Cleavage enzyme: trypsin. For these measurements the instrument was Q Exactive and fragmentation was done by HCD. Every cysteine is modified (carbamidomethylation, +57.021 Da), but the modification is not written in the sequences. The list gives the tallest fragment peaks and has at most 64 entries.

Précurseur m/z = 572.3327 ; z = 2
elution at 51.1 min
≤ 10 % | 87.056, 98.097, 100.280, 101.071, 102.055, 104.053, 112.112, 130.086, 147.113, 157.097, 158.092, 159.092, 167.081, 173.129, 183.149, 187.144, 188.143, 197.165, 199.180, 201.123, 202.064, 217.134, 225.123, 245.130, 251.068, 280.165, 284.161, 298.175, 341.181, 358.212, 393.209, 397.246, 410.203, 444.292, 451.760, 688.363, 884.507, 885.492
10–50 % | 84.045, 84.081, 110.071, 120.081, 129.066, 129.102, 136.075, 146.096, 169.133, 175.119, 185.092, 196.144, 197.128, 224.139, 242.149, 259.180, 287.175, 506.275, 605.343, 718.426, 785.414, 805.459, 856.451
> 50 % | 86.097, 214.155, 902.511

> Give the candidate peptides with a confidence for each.
- QIPSIVSMLR (prob. 0.99)

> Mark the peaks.
| m/z | ion |
|---|---|
| 84.045 | imm. Q-NH3 |
| 86.097 | imm. L/I |
| 101.071 | a1 |
| 104.053 | imm. M |
| 157.097 | int(PS-CO) |
| 158.092 | y1-NH3 |
| 167.081 | int(PS-H2O) |
| 173.129 | int(SI-CO) |
| 175.119 | y1 |
| 185.092 | int(PS) |
| 201.123 | int(SI) |
| 214.155 | a2 |
| 224.139 | b2-H2O |
| 225.123 | b2-NH3 |
| 242.149 | b2 |
| 245.130 | int(ML) |
| 280.165 | int(IPS-H2O) |
| 298.175 | int(IPS) |
| 397.246 | int(PSIV) |
| 451.760 | y8(2+) |
| 506.275 | y4 |
| 605.343 | y5 |
| 718.426 | y6 |
| 805.459 | y7 |
| 856.451 | b8 |
| 884.507 | y8-H2O |
| 885.492 | y8-NH3 |
| 902.511 | y8 |

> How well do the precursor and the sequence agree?
By calculation the m/z is 572.3314, which means an error of +2.3 ppm.

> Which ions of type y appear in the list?
y1, y4, y5, y6, y7 and y8.

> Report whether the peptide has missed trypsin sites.
No missed cleavages.